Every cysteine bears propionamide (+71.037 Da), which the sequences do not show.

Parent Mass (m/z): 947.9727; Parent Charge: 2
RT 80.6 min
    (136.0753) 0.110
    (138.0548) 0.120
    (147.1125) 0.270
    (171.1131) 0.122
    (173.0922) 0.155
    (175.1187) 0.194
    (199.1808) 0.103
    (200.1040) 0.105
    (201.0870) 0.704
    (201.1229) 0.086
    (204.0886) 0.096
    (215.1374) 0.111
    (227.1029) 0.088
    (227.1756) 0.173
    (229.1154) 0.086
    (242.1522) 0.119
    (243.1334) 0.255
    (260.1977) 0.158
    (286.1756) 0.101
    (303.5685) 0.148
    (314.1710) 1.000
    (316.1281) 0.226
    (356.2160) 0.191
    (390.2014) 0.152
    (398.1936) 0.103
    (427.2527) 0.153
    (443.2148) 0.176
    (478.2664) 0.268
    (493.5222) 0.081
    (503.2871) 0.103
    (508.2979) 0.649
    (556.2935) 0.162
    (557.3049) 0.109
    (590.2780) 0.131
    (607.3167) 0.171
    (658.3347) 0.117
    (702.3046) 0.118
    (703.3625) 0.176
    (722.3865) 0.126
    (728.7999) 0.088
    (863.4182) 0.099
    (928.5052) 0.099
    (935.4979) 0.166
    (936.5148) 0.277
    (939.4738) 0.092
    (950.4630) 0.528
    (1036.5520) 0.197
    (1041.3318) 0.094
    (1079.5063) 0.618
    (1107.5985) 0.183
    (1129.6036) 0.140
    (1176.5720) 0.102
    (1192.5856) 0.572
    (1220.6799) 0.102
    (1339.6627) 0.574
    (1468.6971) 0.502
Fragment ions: {"147.11": "y1", "260.20": "y2", "478.27": "y4", "607.32": "y5", "863.42": "y7", "950.46": "y8", "1079.51": "y9", "1192.59": "y10", "1339.66": "y11", "1468.70": "y12", "201.09": "b2", "314.17": "b3", "427.25": "b4", "556.29": "b5", "703.36": "b6", "590.28": "y5-NH3", "173.09": "a2", "286.18": "a3", "939.47": "precursor-NH3++", "199.18": "int. LL-CO", "215.14": "int. EL-CO", "227.18": "int. LL", "243.13": "int. EL", "356.22": "int. ELL", "390.20": "int. LEF", "503.29": "int. LLEF"}
Potential peptides:
- AELLEFLESQQESMIK 99%
PTMs: none; Formula: C83H135N19O29S; Monoisotopic mass: 1893.9394 Da; Matched intensity: 63%; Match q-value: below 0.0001; Protein match: DnaJ heat shock protein family (Hsp40) member C13 (DNAJC13, A0AAA9SZH0); Residues: 1709-1724; Species: Bos taurus; Order not fixed by the main ion series: A1-E2, S13-M14

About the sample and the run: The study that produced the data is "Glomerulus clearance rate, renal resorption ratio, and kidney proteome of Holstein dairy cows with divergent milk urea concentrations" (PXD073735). Origin (species): Bos taurus. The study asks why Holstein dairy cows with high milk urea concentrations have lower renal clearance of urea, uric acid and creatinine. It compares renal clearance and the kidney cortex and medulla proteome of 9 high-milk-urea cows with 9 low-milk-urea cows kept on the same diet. Sample conditions: strain: German Holstein; material: kidney cortex and medulla; medium: total mixed ration, 15% crude protein. Protease: trypsin. For these measurements the instrument was Q Exactive HF.